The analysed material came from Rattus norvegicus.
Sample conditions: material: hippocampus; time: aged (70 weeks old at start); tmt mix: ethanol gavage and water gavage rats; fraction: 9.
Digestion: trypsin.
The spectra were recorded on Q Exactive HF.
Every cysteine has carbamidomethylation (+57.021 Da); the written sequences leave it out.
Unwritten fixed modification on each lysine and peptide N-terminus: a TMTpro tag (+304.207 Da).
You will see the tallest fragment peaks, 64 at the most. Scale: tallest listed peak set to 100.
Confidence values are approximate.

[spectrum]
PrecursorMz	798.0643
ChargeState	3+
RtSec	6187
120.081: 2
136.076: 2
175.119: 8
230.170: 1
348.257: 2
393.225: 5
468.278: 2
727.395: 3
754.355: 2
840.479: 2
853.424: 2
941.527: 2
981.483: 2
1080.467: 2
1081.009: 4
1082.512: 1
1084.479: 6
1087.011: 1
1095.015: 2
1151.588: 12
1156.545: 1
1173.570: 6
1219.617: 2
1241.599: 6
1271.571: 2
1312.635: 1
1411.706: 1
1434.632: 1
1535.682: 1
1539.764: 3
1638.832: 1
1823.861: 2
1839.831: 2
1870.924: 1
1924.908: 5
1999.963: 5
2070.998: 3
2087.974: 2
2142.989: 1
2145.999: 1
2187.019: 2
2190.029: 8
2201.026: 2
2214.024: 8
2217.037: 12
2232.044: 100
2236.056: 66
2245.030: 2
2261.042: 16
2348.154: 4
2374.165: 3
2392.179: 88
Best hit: YTSALTYDAVQVMTEAFR with a sodium ion in place of a proton (+21.982 Da); the site is not settled - 0.90
Protein: Glutamate receptor 2 (Gria2, P19491); Residues: 295-312; Neutral mass: 2391.171 Da
Fragment annotation: precursor (2392.179) | y10 (1151.588) | y1 (175.119) | b8 (1241.599) | y17 (1924.908) | b15 (1999.963) | y3 (393.225) | b4 (727.395) | b11 (1539.764) | b16 (2070.998) | b5 (840.479) | y16 (1823.861) | immonium F (120.081) | y6 (754.355) | immonium Y (136.076) | b17-NH3 (2201.026) | y7 (853.424) | y11-NH3 (1271.571) | y8 (981.483) | b6 (941.527) | b1 (468.278) | b12 (1638.832) | y13-NH3 (1535.682) | b14 (1870.924) | b9 (1312.635) | y12-NH3 (1434.632) | b10 (1411.706)